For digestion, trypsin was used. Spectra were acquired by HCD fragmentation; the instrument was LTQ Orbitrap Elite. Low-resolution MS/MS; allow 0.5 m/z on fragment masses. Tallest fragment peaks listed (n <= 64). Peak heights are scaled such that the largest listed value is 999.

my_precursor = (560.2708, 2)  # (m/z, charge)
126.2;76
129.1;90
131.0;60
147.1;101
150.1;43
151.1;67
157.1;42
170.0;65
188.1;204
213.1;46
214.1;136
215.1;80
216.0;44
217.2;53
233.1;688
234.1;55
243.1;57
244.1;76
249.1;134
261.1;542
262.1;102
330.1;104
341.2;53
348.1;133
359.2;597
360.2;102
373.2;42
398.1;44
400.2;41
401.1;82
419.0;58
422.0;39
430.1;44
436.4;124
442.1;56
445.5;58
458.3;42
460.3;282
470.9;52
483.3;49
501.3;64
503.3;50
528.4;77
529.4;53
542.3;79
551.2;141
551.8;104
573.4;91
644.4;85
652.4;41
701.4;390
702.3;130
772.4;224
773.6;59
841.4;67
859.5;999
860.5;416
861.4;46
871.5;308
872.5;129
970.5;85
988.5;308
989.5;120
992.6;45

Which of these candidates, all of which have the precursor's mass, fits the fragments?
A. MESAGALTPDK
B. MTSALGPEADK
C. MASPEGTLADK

Select A (MESAGALTPDK).

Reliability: 99%
Marked peaks:
mz,ion
147.1,y1+ +K
262.1,y2+ +D
359.2,y3+ +P
460.3,y4+ +T
573.4,y5+ +L
644.4,y6+ +A
701.4,y7+ +G
772.4,y8+ +A
859.5,y9+ +S
988.5,y10+ +E
261.1,b2+ +ME
348.1,b3+ +S
129.1,y1-H2O+
341.2,y3-H2O+
970.5,y10-H2O+
243.1,b2-H2O+
330.1,b3-H2O+
401.1,b4-H2O+
458.3,b5-H2O+
233.1,a2+
551.2,precursor-H2O++
360.2,y3+ iso1
702.3,y7+ iso1
773.6,y8+ iso1
860.5,y9+ iso1
989.5,y10+ iso1